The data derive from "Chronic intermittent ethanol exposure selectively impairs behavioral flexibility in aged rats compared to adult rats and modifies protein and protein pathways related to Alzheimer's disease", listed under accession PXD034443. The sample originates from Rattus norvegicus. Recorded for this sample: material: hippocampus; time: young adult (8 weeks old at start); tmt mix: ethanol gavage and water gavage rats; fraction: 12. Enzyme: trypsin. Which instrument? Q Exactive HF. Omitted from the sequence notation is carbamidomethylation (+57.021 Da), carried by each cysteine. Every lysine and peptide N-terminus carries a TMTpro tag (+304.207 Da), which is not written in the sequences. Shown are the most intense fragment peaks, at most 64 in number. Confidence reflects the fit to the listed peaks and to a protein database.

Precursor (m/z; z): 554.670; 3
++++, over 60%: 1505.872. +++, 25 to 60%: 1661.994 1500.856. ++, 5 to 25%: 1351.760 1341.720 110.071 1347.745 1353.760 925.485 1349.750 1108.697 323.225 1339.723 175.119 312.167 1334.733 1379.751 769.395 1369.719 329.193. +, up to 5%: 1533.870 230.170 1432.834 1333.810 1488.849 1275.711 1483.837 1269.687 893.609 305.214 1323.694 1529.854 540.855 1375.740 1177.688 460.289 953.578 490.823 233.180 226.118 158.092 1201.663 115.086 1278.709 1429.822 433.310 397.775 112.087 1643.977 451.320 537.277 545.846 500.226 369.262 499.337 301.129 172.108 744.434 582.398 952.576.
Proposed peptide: KGVSQPQPGR
Certainty: highly likely, 90%
Runners-up: nothing close
Modified residues: only the fixed ones | Calculated mass: 1660.9870 Da | Share of listed intensity explained: 25% | Bonds covered: 7 of 9 | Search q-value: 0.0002 | Source protein: Transgelin-2 (Tagln2, Q5XFX0) | Protein positions: 40-49 | Observed mass: 1660.988 Da | Order not fixed by the main ion series: P6-Q7, P8-G9
Matched peaks:
175.119: y1
329.193: y3
769.395: y7
925.485: y9
369.262: b1^2+
397.775: b2^2+
893.609: b3
490.823: b4^2+
1108.697: b5
1333.810: b7
158.092: y1-17
312.167: y3-17
537.277: y5-17
545.846: b5-18^2+
1661.994: p
112.087: imm(R-17)
305.214: tag ion